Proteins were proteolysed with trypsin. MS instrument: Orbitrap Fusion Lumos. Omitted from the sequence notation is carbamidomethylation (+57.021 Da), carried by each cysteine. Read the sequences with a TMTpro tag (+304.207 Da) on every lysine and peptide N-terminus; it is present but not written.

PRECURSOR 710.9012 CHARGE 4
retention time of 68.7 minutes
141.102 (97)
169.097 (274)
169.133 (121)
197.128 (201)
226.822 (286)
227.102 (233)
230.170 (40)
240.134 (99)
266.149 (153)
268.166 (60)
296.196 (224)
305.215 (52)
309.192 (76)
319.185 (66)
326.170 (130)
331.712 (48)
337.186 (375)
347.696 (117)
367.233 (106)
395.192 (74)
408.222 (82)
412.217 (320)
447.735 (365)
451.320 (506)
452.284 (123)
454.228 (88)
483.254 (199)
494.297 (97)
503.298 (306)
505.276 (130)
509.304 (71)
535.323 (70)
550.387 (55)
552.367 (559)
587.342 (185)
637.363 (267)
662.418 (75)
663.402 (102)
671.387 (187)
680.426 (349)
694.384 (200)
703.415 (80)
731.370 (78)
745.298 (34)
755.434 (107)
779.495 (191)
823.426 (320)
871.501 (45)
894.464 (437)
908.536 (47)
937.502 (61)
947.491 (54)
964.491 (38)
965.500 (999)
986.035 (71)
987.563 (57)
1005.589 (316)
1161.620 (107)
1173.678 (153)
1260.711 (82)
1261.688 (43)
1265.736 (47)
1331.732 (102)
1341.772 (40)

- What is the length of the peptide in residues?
  Its length is 23 residues.

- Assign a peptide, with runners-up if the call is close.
  FGQGEAAPVVAPAPAPAPEVQTK
Assignment confidence: 99%
Could also be: none found

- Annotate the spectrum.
  141.102 internal-AP-CO, 169.097 internal-AP, 169.133 internal-PV-CO, 197.128 internal-PV, 227.102 internal-PE, 240.134 internal-AAP, 266.149 internal-PAP, 268.166 internal-APV, 296.196 internal-PVV, 305.215 tag ion, 326.170 internal-PEV, 331.712 y3-H2O++, 337.186 internal-APAP, 367.233 internal-APVV, 395.192 internal-PAPE, 451.320 y1, 452.284 b1, 454.228 internal-PEVQ, 494.297 y6-H2O++, 503.298 y6++, 505.276 internal-PAPAPA, 509.304 b2, 535.323 internal-PVVAPA, 552.367 y2, 587.342 y8++, 637.363 b3, 662.418 y3-H2O, 663.402 y3-NH3, 671.387 y10++, 680.426 y3, 694.384 b4, 755.434 y12++, 779.495 y4, 823.426 b5, 894.464 b6, 908.536 y5, 937.502 a7, 947.491 b7-H2O, 965.500 b7, 1005.589 y6, 1161.620 b9, 1173.678 y8, 1331.732 b11, 1341.772 y10

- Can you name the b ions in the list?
  b1, b2, b3, b4, b5, b6, b7, b9 and b11.

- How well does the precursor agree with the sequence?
  Error in ppm: +1.0 (calculated m/z 710.9005).

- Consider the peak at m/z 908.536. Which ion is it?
  For m/z 908.536, the assignment is y5: the last 5 residues (EVQTK), charge 1+.